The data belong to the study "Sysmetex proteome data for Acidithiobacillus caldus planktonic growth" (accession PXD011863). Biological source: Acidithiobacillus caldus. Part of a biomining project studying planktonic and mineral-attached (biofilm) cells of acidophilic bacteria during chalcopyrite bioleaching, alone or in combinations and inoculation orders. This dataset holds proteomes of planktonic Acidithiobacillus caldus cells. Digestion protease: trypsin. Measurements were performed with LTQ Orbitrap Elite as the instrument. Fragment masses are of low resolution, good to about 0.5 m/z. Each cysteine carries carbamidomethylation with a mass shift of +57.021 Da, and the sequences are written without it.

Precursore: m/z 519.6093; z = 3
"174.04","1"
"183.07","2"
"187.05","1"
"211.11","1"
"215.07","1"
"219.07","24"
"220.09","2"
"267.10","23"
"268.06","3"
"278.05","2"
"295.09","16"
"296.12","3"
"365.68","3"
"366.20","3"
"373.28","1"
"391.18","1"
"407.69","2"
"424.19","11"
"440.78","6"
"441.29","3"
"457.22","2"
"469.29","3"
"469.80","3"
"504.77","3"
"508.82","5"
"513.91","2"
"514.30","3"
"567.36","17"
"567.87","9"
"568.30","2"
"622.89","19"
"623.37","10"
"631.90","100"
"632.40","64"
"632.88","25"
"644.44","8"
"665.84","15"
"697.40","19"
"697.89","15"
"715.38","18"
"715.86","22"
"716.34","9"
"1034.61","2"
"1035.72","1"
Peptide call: YMEVPGHVAEAIIK 99%
Mods: none
Formula: C71H113N17O20S
Calculated mass: 1555.8069 Da
Cleavages seen: 9 of 13
Order not fixed by the main ion series: A9-A11, I12-K14
Annotation:
631.90,y12^2
267.10,a2
622.89,y12-H2O^2
697.40,y13^2
567.36,y11^2
295.09,b2
424.19,b3
644.44,y6
440.78,y8^2
508.82,y10-H2O^2
469.29,y9^2
457.22,b8^2
407.69,b7^2
513.91,parent-H2O^3
1034.61,y10
1035.72,y10 13C
373.28,y3